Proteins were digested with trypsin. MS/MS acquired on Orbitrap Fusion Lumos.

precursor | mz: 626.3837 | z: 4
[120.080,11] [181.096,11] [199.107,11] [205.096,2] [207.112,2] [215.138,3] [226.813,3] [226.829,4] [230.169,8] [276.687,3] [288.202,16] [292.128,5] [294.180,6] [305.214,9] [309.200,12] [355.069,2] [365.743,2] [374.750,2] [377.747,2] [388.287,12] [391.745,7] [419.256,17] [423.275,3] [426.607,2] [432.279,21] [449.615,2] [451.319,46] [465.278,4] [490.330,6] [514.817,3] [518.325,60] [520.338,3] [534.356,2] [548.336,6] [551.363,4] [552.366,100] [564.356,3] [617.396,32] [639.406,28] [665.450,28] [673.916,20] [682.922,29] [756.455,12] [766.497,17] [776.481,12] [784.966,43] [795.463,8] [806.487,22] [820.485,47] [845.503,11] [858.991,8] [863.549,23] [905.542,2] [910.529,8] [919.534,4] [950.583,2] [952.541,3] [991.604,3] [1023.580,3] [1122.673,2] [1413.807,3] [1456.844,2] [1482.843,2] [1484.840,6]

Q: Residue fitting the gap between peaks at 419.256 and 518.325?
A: They sit 99.069 apart, and that matches valine (V) (residue mass 99.068).

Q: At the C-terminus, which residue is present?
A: K, that is, lysine.

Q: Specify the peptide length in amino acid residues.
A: Residues: 15.

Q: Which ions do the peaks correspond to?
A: 451.319 -> y1 +K(tmtpro), 552.366 -> y2 +T, 276.687 -> y2++, 665.450 -> y3 +I, 766.497 -> y4 +T, 863.549 -> y5 +P, 432.279 -> y5++, 991.604 -> y7 +GA, 419.256 -> b1 +(tmtpro)-N, 518.325 -> b2 +V, 617.396 -> b3 +V, 845.503 -> b5 +LD, 639.406 -> b6++ +K(tmtpro), 682.922 -> b7++ +S, 756.455 -> b8++ +F, 784.966 -> b9++ +G, 820.485 -> b10++ +A, 919.534 -> b12++ +PT, 534.356 -> y2-H2O, 374.750 -> y4-H2O++, 423.275 -> y5-H2O++, 673.916 -> b7-H2O++, 910.529 -> b12-H2O++, 490.330 -> a2, 181.096 -> int PT-H2O, 199.107 -> int PT, 205.096 -> int FG, 215.138 -> int TI, 292.128 -> int SFG, 520.338 -> int K(tmtpro)S, 548.336 -> int DK(tmtpro), 120.080 -> Imm-F, 305.214 -> whole tag

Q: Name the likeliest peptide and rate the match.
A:
- (tmtpro)-NVVLDK(tmtpro)SFGAPTITK(tmtpro) | 99%

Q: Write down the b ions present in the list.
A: b1, b2, b3, b5, b6, b7, b8, b9, b10 and b12.

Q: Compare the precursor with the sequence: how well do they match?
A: The m/z should be 626.3833 in theory, so the error is +0.7 ppm.